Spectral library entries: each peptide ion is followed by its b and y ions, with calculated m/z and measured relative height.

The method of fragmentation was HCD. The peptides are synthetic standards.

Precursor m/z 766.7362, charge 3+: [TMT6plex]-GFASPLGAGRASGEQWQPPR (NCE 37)
mz 1155.554 abund 26 y10
mz 1084.517 abund 16 y9
mz 1062.545 abund 11 b19++
mz 1006.508 abund 11 y19++
mz 997.485 abund 11 y8
mz 987.546 abund 5 b9
mz 965.492 abund 53 b17++
mz 932.974 abund 16 y18++
mz 930.525 abund 11 b8
mz 901.463 abund 37 b16++
mz 897.456 abund 16 y17++
mz 859.488 abund 16 b7
mz 853.940 abund 26 y16++
mz 811.421 abund 26 y6
mz 808.423 abund 68 b15++
mz 802.466 abund 21 b6
mz 748.871 abund 5 y14++
mz 744.394 abund 47 b14++
mz 683.362 abund 16 y5
mz 592.329 abund 74 b4
mz 572.327 abund 26 b10++
mz 505.297 abund 32 b3
mz 497.283 abund 16 y4
mz 434.260 abund 26 b2
mz 369.224 abund 100 y3
mz 287.192 abund 21 b1
mz 272.172 abund 11 y2
mz 175.119 abund 26 y1

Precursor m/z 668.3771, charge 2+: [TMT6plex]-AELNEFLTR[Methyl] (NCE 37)
mz 1147.620 abund 7 b8
mz 1046.572 abund 18 b7
mz 1035.547 abund 13 y8
mz 933.488 abund 44 b6
mz 906.504 abund 20 y7
mz 793.420 abund 11 y6
mz 786.419 abund 72 b5
mz 679.377 abund 6 y5
mz 657.377 abund 35 b4
mz 550.335 abund 27 y4
mz 543.334 abund 22 b3
mz 430.250 abund 49 b2
mz 403.266 abund 7 y3
mz 301.207 abund 32 b1
mz 290.182 abund 9 y2
mz 189.135 abund 100 y1

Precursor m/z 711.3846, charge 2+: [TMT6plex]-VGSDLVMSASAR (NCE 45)
mz 1093.531 abund 6 y11
mz 1036.509 abund 1 y10
mz 1018.544 abund 2 b8
mz 949.477 abund 2 y9
mz 931.512 abund 5 b7
mz 834.450 abund 22 y8
mz 800.472 abund 25 b6
mz 721.366 abund 5 y7
mz 701.403 abund 54 b5
mz 622.298 abund 7 y6
mz 588.319 abund 100 b4
mz 547.269 abund 1 y11++
mz 491.257 abund 9 y5
mz 473.292 abund 5 b3
mz 404.225 abund 11 y4
mz 386.260 abund 10 b2
mz 333.188 abund 10 y3
mz 329.239 abund 26 b1
mz 246.156 abund 14 y2
mz 175.119 abund 89 y1